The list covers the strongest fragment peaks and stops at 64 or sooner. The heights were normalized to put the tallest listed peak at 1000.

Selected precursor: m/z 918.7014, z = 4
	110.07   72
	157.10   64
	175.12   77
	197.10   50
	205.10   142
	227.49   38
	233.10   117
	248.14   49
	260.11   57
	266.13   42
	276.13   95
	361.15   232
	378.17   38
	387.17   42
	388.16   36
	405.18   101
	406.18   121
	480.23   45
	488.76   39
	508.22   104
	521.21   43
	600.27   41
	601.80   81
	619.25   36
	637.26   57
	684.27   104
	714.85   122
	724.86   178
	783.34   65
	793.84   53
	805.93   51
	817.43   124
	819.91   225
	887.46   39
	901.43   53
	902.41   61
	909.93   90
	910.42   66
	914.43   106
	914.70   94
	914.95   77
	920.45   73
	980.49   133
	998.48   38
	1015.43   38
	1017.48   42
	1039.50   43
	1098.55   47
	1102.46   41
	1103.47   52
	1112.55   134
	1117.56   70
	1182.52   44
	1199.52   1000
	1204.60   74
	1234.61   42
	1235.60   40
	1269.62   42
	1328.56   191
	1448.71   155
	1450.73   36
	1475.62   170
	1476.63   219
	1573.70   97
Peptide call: GRPEPGRPEPEPEPLPVC[Carbamidomethyl]TQPFSHYGQALC[Carbamidomethyl]LR
Certainty: 90%
Mods: carbamidomethylation on C18 and carbamidomethylation on C30; Elemental formula: C161H247N47O48S2; Backbone bonds with an ion: 10 of 31
Ions assigned: Imm-H = 110.07, y_1 = 175.12, b_2-NH3 = 197.10, internal VC[Carbamidomethyl]T = 361.15, b_9-NH3^2 = 480.23, b_9^2 = 488.76, b_11^2 = 601.80, b_13^2 = 714.85, y_12^2 = 724.86, y_7 = 817.43, b_15^2 = 819.91, y_15-H2O^2 = 910.42, p-NH3^4 = 914.43, y_8 = 980.49, y_17^2 = 1017.48, b_19-H2O^2 = 1039.50, b_20^2 = 1112.55, y_9 = 1117.56, y_10 = 1204.60, b_22^2 = 1234.61, y_21^2 = 1235.60, b_23-NH3^2 = 1269.62, y_12 = 1448.71

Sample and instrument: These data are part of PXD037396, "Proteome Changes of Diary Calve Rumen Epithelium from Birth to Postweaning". This one is from Bos taurus. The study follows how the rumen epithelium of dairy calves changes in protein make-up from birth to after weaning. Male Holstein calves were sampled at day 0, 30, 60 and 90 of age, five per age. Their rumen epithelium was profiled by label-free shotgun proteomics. The sample: strain: Holstein; material: rumen epithelium. Cleaved with trypsin. The instrument was Q Exactive HF, and the fragmentation method was HCD.